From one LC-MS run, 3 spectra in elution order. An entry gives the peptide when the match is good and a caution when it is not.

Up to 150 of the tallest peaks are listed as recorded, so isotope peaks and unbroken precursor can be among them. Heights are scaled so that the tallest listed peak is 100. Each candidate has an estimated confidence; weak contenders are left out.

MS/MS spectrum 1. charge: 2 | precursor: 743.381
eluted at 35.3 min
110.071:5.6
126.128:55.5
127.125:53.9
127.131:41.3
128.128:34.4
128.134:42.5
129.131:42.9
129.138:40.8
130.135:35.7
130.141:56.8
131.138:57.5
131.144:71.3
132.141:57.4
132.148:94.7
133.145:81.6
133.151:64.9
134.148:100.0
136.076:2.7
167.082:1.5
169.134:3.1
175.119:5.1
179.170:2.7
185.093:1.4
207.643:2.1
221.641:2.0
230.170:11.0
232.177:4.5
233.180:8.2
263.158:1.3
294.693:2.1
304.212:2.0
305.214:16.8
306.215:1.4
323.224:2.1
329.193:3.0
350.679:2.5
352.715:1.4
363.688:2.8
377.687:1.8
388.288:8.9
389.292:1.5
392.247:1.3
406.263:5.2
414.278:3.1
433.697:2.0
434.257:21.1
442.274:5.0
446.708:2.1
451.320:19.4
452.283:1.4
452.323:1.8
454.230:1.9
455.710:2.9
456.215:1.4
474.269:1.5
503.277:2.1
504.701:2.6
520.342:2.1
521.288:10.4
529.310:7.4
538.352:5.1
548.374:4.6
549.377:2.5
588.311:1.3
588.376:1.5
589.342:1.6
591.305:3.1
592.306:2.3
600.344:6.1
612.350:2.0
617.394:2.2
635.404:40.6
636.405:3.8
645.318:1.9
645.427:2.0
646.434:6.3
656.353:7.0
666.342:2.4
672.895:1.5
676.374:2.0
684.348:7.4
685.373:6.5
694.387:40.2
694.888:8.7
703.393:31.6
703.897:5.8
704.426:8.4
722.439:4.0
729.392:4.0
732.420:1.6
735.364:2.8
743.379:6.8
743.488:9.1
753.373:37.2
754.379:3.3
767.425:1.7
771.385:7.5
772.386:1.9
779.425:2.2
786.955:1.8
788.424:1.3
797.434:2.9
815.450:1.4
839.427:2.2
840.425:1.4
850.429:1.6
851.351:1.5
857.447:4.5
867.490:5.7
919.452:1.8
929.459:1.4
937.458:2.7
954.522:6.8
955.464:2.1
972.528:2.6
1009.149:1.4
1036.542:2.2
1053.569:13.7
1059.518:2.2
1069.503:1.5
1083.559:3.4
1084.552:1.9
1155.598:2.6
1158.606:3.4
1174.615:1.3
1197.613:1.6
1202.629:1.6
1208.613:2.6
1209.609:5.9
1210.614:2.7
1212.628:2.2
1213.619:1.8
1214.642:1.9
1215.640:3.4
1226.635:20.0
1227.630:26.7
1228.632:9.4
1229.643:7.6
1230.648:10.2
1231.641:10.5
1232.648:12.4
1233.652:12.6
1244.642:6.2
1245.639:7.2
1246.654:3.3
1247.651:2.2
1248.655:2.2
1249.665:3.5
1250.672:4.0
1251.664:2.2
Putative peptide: [+304.2071]-ESYS[+79.9663]PSK[+304.2071] - confident, 99%
Formula: C50[13C]14H103N10[15N]4O23P; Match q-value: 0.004
Assignments:
* 451.320 = y1
* 538.352 = y2
* 635.404 = y3
* 434.257 = b1
* 521.288 = b2
* 684.348 = b3
* 851.351 = b4
* 520.342 = y2-18
* 617.394 = y3-18
* 704.426 = y4-98
* 352.715 = y4-98(2+)
* 867.490 = y5-98
* 954.522 = y6-98
* 503.277 = b2-18
* 666.342 = b3-18
* 753.373 = b4-98
* 850.429 = b5-98
* 937.458 = b6-98
* 406.263 = a1
* 656.353 = a3
* 694.387 = prec-98(2+)
* 743.379 = prec(2+)
* 136.076 = immonium Y
* 305.214 = intact tag
* 126.128 = reporter
* 127.125 = reporter
* 127.131 = reporter
* 128.128 = reporter
* 128.134 = reporter
* 129.131 = reporter
* 129.138 = reporter
* 130.135 = reporter
* 130.141 = reporter
* 131.138 = reporter
* 131.144 = reporter
* 132.141 = reporter
* 132.148 = reporter
* 133.145 = reporter
* 133.151 = reporter
* 134.148 = reporter
* 306.215 = intact tag 13C
* 452.323 = y1 13C
* 636.405 = y3 13C
* 694.888 = prec-98(2+) 13C
* 754.379 = b4-98 13C

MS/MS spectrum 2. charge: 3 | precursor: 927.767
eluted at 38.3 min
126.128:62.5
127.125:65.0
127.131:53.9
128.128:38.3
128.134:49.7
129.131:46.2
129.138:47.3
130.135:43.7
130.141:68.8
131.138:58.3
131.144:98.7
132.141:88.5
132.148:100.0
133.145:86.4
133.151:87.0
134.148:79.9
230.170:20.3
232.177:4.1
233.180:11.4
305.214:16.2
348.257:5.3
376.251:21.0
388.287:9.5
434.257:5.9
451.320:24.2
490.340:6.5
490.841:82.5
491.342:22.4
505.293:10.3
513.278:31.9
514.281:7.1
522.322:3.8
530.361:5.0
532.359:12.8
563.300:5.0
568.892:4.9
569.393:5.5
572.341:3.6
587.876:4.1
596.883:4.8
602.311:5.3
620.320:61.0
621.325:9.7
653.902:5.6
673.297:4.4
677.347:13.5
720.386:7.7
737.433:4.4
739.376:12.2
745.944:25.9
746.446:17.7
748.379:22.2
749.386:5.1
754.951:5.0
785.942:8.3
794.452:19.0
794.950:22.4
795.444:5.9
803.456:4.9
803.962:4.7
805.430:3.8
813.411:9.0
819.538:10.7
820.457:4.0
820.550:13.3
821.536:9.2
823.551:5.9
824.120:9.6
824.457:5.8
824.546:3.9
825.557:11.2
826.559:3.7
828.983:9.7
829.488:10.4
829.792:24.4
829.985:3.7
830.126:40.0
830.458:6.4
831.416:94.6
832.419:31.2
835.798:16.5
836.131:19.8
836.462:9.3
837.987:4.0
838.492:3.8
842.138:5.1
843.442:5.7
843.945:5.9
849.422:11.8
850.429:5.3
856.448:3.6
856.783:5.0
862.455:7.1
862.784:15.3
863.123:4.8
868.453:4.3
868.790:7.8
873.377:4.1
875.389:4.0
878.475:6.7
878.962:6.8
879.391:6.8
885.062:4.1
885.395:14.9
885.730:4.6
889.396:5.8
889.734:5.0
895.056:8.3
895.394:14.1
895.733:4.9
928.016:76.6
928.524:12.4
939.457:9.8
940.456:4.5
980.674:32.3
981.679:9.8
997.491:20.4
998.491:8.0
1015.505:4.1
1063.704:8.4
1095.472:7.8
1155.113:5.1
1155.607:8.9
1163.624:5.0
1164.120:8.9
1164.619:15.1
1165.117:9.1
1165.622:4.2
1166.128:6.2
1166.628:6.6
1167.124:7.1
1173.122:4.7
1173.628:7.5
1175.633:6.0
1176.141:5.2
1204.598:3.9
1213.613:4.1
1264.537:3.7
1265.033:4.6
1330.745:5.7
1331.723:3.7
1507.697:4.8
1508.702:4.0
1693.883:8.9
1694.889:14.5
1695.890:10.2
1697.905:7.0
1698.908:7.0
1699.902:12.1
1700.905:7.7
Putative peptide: [+304.2071]-AEDGAT[+79.9663]PS[+79.9663]PSNET[+79.9663]PK[+304.2071]K[+304.2071] - likely, 65% or [+304.2071]-AEDGATPS[+79.9663]PS[+79.9663]NET[+79.9663]PK[+304.2071]K[+304.2071] - unlikely, 25%
Localization is not certain.
Assignments, taking the likeliest candidate:
* 451.320 = y1
* 980.674 = y3
* 490.841 = y3(2+)
* 376.251 = b1
* 505.293 = b2
* 620.320 = b3
* 677.347 = b4
* 748.379 = b5
* 1063.704 = y4-98
* 532.359 = y4-98(2+)
* 572.341 = y4-18(2+)
* 596.883 = y5-98(2+)
* 653.902 = y6-98(2+)
* 745.944 = y8-98(2+)
* 602.311 = b3-18
* 831.416 = b6-98
* 1095.472 = b8-98
* 348.257 = a1
* 720.386 = a5
* 530.361 = int. PK[+304.2071]
* 305.214 = intact tag
* 126.128 = reporter
* 127.125 = reporter
* 127.131 = reporter
* 128.128 = reporter
* 128.134 = reporter
* 129.131 = reporter
* 129.138 = reporter
* 130.135 = reporter
* 130.141 = reporter
* 131.138 = reporter
* 131.144 = reporter
* 132.141 = reporter
* 132.148 = reporter
* 133.145 = reporter
* 133.151 = reporter
* 134.148 = reporter
* 491.342 = y3(2+) 13C
* 621.325 = b3 13C
* 746.446 = y8-98(2+) 13C
* 749.386 = b5 13C
* 832.419 = b6-98 13C
* 981.679 = y3 13C

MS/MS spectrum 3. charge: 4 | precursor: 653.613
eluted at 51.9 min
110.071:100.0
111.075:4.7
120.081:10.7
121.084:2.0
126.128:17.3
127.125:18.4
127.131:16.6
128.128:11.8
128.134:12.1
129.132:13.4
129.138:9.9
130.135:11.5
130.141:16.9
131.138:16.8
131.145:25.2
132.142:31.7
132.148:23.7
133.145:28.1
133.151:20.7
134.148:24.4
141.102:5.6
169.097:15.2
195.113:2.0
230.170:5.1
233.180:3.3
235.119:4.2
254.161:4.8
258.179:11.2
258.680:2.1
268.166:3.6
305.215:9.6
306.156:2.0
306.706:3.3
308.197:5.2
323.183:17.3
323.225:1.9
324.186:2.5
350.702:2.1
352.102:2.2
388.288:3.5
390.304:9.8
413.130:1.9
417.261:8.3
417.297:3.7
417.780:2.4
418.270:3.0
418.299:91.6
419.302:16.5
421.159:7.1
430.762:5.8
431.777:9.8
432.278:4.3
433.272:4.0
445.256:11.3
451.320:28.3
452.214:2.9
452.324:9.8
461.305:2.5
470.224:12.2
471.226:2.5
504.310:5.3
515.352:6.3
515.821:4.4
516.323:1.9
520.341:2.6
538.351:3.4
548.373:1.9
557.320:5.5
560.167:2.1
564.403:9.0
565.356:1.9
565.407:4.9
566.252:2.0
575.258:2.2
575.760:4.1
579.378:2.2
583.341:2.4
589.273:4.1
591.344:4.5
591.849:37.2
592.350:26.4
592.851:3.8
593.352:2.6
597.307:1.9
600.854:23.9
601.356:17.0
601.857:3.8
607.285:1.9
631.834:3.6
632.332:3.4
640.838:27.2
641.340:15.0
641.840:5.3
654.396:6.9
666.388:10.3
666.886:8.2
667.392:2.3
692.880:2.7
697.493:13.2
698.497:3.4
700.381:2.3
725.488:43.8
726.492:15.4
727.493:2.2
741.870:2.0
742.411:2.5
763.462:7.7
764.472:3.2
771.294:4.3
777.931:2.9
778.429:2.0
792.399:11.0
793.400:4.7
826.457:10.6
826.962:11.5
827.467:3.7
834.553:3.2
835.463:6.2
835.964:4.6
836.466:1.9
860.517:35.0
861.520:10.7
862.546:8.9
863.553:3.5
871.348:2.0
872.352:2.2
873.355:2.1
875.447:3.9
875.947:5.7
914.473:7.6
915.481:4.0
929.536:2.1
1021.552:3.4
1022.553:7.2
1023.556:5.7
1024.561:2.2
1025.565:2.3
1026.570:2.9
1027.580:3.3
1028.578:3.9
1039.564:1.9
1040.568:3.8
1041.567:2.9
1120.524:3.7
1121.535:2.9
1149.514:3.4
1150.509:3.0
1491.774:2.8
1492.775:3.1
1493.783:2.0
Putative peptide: [+304.2071]-LPPLHPAVSDPRS[+79.9663]PPSQK[+304.2071] - confident, 99%
Formula: C102[13C]14H190N27[15N]4O34P; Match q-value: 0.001
Assignments:
* 451.320 = y1
* 579.378 = y2
* 763.462 = y4
* 860.517 = y5
* 430.762 = y5(2+)
* 640.838 = y8(2+)
* 741.870 = y10(2+)
* 875.447 = y13(2+)
* 418.299 = b1
* 515.352 = b2
* 725.488 = b4
* 862.546 = b5
* 431.777 = b5(2+)
* 515.821 = b7(2+)
* 565.356 = b8(2+)
* 666.388 = b10(2+)
* 929.536 = y6-98
* 591.849 = y8-98(2+)
* 631.834 = y8-18(2+)
* 692.880 = y10-98(2+)
* 742.411 = y11-98(2+)
* 777.931 = y12-98(2+)
* 826.457 = y13-98(2+)
* 390.304 = a1
* 697.493 = a4
* 834.553 = a5
* 141.102 = int. PA-28
* 169.097 = int. PA
* 195.113 = int. PP
* 235.119 = int. HP
* 254.161 = int. PR
* 268.166 = int. PAV
* 306.156 = int. HPA
* 308.197 = int. PPL
* 421.159 = int. PRS[+79.9663]
* 445.256 = int. PPLH
* 470.224 = int. PAVSD
* 110.071 = immonium H
* 305.215 = intact tag
* 126.128 = reporter
* 127.125 = reporter
* 127.131 = reporter
* 128.128 = reporter
* 128.134 = reporter
* 129.132 = reporter
* 129.138 = reporter
* 130.135 = reporter
* 130.141 = reporter
* 131.138 = reporter
* 131.145 = reporter
* 132.142 = reporter
* 132.148 = reporter
* 133.145 = reporter
* 133.151 = reporter
* 134.148 = reporter
* 111.075 = immonium H 13C
* 419.302 = b1 13C
* 432.278 = b5(2+) 13C
* 452.324 = y1 13C
* 471.226 = int. PAVSD 13C
* 516.323 = b7(2+) 13C
* 592.350 = y8-98(2+) 13C
* 592.851 = y8-98(2+) 13C2
* 593.352 = y8-98(2+) 13C3
* 632.332 = y8-18(2+) 13C
* 641.340 = y8(2+) 13C
* 641.840 = y8(2+) 13C2
* 666.886 = b10(2+) 13C
* 667.392 = b10(2+) 13C2
* 698.497 = a4 13C
* 726.492 = b4 13C
* 727.493 = b4 13C2
* 764.472 = y4 13C
* 778.429 = y12-98(2+) 13C
* 826.962 = y13-98(2+) 13C
* 827.467 = y13-98(2+) 13C2
* 861.520 = y5 13C
* 863.553 = b5 13C
* 875.947 = y13(2+) 13C

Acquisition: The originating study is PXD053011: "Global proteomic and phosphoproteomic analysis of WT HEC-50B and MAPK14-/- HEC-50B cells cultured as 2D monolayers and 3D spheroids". Source species: Homo sapiens. Protein cleavage by trypsin. Instrument: Orbitrap Exploris 480 (fragmentation by HCD).